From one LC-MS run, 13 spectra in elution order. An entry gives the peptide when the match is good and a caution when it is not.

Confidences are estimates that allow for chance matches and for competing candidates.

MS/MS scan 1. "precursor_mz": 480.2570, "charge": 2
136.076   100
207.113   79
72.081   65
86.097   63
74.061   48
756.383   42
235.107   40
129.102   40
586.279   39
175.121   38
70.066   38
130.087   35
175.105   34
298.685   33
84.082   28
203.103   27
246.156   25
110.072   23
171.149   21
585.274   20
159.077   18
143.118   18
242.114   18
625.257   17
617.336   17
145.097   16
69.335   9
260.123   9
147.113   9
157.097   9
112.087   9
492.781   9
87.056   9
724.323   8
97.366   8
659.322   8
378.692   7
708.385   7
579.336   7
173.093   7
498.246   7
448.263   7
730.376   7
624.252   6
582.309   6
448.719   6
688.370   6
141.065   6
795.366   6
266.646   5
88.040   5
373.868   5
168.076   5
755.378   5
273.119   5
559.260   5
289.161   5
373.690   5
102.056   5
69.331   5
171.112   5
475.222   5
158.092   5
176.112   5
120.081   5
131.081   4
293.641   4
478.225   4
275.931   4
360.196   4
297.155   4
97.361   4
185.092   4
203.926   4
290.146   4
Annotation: nothing assigned
First choice: no confident match

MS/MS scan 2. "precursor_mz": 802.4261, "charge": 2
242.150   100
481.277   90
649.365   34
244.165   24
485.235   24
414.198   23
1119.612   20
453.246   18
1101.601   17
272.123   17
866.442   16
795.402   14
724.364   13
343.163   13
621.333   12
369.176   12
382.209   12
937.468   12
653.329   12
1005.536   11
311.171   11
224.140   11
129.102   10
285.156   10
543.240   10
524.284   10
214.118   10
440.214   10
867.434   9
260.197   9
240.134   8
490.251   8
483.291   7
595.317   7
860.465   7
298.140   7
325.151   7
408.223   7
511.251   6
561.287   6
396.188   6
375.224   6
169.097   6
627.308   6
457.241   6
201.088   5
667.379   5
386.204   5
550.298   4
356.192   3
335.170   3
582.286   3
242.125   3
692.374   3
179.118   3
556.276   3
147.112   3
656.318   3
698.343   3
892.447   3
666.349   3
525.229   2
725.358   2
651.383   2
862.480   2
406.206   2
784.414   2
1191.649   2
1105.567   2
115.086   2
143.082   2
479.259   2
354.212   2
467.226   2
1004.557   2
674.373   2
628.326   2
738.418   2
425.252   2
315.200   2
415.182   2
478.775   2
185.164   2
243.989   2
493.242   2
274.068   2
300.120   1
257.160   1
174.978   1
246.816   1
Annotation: nothing assigned
First choice: no reliable match

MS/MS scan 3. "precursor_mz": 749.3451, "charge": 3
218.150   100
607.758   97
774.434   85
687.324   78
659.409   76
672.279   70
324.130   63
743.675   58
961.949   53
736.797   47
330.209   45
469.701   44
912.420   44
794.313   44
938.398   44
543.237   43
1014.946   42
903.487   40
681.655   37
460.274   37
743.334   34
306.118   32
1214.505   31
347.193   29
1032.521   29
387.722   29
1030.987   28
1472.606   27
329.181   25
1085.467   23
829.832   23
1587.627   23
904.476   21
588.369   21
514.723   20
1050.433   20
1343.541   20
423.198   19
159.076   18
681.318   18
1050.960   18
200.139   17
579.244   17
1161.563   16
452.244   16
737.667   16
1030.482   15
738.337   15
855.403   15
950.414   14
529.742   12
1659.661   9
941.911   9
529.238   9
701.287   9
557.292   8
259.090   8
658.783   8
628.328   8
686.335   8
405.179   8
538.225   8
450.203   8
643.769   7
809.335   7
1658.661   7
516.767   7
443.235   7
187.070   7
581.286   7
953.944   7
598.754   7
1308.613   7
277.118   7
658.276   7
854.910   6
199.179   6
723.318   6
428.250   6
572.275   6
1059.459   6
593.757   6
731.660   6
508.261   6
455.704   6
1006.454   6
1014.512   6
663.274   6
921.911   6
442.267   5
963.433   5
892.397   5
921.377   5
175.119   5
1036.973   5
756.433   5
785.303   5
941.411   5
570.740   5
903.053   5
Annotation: nothing assigned
First choice: unidentified

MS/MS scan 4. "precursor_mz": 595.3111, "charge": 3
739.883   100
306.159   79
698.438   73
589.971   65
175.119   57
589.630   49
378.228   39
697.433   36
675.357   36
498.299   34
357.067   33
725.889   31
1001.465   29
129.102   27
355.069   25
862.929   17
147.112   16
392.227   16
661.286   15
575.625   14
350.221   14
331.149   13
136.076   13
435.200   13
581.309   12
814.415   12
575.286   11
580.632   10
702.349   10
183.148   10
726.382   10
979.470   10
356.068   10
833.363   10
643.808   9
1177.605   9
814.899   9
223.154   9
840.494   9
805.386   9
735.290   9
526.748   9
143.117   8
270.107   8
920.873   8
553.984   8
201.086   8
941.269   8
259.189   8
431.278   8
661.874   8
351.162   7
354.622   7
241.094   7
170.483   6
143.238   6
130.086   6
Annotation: nothing assigned
First choice: not identified

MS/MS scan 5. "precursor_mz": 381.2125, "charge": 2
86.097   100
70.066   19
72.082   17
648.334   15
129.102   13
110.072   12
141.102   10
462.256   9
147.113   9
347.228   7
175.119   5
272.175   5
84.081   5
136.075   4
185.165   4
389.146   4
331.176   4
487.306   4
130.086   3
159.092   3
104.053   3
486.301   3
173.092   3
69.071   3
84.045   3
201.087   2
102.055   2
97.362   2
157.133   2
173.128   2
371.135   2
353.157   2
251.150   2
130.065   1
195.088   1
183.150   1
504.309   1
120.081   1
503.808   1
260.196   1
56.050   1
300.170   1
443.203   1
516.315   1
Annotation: 147.113 is y1, 260.196 is y2, 347.228 is y3, 173.092 is b2, 129.102 is y1-H2O, 130.086 is y1-NH3, 84.081 is immonium K-NH3, 86.097 is immonium L/I
First choice: TAANGSLK
P(correct): 40%
Close rivals: something unlisted, 60%

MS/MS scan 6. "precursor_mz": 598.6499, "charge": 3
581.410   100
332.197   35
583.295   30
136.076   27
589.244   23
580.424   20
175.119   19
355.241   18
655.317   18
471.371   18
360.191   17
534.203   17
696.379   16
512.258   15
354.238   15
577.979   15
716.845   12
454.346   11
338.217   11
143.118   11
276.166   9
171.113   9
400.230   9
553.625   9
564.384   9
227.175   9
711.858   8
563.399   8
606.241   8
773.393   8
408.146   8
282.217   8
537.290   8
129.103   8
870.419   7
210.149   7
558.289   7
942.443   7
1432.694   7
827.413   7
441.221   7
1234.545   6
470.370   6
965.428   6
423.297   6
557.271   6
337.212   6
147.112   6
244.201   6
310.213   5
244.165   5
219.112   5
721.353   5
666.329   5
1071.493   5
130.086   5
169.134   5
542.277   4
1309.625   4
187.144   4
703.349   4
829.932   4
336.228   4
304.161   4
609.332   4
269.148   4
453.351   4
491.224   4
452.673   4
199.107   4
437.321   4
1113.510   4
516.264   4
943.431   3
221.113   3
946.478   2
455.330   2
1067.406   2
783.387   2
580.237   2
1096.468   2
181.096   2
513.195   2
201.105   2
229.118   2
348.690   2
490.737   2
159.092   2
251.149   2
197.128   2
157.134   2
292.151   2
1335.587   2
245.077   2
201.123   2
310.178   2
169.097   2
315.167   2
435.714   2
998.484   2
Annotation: nothing assigned
First choice: unassigned

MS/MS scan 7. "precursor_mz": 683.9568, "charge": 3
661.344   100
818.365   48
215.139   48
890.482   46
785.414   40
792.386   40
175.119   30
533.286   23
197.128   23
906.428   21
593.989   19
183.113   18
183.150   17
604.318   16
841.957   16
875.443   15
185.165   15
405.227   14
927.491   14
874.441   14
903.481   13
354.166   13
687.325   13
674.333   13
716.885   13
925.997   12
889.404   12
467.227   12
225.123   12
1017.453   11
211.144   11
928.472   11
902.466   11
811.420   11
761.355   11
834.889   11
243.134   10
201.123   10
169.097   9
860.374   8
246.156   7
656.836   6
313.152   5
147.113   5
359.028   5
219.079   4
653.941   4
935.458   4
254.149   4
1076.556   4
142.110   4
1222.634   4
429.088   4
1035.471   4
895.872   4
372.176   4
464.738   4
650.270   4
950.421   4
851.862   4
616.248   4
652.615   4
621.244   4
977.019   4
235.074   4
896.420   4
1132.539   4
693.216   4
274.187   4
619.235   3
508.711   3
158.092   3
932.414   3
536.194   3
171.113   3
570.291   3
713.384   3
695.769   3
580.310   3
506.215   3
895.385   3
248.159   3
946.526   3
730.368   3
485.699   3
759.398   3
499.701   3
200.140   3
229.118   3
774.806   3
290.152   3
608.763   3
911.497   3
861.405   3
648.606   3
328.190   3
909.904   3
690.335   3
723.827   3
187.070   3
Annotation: nothing assigned
First choice: no confident match

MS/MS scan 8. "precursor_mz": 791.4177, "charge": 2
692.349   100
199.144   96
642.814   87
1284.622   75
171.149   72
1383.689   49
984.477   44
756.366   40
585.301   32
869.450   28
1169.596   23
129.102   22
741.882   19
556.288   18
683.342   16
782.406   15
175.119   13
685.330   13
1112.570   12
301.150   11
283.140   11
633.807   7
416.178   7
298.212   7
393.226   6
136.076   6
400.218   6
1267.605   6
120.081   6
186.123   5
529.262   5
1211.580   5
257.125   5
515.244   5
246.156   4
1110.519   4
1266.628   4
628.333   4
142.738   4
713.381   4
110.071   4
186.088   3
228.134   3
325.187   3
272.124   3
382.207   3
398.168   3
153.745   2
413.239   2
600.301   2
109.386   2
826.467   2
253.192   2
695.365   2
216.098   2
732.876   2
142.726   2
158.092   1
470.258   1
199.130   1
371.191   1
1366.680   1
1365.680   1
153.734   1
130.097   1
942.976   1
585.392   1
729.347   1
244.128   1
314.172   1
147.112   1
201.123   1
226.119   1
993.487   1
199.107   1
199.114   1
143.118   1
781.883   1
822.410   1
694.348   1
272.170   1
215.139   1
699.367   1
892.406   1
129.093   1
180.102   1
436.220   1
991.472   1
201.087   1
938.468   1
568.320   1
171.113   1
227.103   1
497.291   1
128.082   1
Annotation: nothing assigned
First choice: none found

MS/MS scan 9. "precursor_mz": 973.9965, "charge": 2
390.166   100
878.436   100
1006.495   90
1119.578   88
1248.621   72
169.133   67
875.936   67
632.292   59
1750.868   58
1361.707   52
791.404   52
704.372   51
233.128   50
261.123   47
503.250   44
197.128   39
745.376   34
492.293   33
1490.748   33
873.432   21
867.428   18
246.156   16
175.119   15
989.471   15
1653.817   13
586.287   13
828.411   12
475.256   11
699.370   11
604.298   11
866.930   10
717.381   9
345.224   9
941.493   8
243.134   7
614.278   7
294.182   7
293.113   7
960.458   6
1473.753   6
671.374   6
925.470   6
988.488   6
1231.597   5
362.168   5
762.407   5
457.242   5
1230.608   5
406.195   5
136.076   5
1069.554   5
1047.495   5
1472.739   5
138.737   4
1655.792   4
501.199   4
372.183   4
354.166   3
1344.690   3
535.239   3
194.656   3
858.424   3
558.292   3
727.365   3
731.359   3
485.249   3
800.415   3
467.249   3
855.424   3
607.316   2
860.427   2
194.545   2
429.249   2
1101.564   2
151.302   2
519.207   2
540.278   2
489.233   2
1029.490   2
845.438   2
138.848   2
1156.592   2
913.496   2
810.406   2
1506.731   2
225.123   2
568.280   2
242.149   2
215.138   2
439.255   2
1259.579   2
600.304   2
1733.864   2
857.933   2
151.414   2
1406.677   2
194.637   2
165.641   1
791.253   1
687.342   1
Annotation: nothing assigned
First choice: no reliable match

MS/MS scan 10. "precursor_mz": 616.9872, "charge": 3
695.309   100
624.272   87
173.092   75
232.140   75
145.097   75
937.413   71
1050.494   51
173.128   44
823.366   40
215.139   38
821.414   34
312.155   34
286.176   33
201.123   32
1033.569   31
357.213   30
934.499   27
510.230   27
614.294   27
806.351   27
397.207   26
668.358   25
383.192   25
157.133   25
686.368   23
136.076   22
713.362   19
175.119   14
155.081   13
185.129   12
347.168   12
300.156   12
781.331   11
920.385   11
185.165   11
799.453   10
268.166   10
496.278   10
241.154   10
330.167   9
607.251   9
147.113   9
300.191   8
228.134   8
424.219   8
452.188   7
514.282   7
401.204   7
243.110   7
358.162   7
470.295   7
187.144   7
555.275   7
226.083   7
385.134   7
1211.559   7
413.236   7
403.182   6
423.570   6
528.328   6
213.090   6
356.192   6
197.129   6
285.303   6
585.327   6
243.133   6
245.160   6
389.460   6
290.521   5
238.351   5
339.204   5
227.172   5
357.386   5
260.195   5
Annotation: nothing assigned
First choice: unknown

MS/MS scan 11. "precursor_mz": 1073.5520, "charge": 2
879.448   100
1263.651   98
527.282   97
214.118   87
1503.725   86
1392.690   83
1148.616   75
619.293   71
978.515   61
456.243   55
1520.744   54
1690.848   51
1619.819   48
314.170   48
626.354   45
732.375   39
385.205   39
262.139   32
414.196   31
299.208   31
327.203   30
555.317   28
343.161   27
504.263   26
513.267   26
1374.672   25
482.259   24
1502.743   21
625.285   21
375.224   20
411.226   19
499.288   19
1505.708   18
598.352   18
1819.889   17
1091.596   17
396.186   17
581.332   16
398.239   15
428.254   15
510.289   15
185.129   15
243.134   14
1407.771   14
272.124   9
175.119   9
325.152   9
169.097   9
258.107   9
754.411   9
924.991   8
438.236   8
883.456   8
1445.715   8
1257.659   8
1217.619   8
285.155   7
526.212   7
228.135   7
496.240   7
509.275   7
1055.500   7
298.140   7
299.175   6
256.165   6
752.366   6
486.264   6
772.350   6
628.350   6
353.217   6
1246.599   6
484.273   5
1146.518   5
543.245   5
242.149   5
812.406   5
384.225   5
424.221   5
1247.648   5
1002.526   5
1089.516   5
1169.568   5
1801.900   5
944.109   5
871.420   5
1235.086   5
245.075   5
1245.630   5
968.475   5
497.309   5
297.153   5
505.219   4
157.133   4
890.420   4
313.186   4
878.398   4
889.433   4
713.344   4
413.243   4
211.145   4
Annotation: nothing assigned
First choice: no reliable match

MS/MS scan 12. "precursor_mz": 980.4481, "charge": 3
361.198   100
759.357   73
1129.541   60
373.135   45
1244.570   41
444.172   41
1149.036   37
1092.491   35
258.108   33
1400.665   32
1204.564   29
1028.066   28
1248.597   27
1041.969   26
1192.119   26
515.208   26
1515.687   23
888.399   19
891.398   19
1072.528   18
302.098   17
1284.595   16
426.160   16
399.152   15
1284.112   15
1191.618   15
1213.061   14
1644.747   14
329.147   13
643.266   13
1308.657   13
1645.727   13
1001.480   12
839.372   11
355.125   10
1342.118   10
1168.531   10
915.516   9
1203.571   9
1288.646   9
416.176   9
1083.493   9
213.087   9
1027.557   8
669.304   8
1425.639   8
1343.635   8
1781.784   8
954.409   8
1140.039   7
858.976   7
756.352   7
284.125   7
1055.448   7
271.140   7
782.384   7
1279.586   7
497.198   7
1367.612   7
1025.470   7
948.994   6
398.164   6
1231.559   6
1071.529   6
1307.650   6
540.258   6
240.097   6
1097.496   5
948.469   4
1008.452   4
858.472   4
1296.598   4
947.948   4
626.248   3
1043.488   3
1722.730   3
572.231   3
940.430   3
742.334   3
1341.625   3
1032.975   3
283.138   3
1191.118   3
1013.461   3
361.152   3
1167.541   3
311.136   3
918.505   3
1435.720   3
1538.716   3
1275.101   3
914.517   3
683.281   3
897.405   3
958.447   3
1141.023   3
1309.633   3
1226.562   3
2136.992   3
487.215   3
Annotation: nothing assigned
First choice: none found

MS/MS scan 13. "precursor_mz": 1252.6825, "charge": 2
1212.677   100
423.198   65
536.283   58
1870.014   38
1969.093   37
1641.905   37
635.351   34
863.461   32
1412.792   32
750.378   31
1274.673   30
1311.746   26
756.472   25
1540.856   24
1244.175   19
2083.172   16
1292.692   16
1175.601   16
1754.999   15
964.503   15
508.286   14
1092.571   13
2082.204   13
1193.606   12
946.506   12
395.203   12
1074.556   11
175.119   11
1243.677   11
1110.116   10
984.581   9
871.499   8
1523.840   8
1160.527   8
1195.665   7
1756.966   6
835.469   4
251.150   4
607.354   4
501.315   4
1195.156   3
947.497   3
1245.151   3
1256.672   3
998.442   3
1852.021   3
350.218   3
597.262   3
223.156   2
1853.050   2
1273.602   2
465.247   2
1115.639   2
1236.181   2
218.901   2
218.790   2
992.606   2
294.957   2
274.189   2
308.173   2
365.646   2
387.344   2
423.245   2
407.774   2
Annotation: nothing assigned
First choice: not identified

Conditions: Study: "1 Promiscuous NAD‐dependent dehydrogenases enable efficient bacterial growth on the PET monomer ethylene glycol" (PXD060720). Species sampled: Paracoccus denitrificans SD1. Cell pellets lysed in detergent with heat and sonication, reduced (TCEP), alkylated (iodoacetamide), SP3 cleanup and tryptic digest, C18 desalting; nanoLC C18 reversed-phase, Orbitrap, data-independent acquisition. Proteins were cut into peptides with trypsin. MS/MS on Orbitrap Exploris 480, fragmentation by HCD.